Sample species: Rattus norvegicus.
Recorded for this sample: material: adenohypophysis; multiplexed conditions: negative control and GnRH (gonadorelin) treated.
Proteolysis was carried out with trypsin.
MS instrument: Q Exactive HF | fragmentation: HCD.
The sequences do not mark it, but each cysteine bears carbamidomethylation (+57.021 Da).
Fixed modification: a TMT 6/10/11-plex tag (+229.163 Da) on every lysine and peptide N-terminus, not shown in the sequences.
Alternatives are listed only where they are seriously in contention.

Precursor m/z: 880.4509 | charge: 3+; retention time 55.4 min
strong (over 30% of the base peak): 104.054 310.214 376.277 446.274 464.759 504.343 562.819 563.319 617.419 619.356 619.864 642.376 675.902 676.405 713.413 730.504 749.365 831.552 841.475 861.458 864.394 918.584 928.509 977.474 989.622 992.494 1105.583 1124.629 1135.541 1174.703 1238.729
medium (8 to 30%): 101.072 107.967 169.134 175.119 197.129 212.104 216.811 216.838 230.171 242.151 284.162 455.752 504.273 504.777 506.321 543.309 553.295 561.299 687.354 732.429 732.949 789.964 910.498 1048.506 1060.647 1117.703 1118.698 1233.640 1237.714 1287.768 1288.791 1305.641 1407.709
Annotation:
- 175.119: y1 +R
- 446.274: y4 +SIA
- 561.299: y5 +N(+0.98)
- 749.365: y7 +GM
- 864.394: y8 +D
- 977.474: y9 +I
- 1048.506: y10 +A
- 1135.541: y11 +S
- 1305.641: y13 +GI
- 506.321: b2 +IY
- 861.458: b5 +PEE
- 992.494: b6 +M
- 1105.583: b7 +I
- 1233.640: b8 +Q
- 101.072: imm Q
- 104.054: imm M
- 230.171: intact tag
Leading candidate: IYPEEMIQTGISAIDGMN(+0.98)SIAR, probability 0.99
Mods: deamidation on N18 | Precursor mass error: +4.7 ppm | Cleavages seen: 14 of 21 | From protein: V-type proton ATPase subunit B, brain isoform (Atp6v1b2, P62815) | Protein positions: 164-185 | Taxon: Rattus norvegicus | Observed mass: 2638.331 Da | Residues whose order the peaks leave open: I1-Y2, P3-E5, G10-I11, G16-M17, S19-A21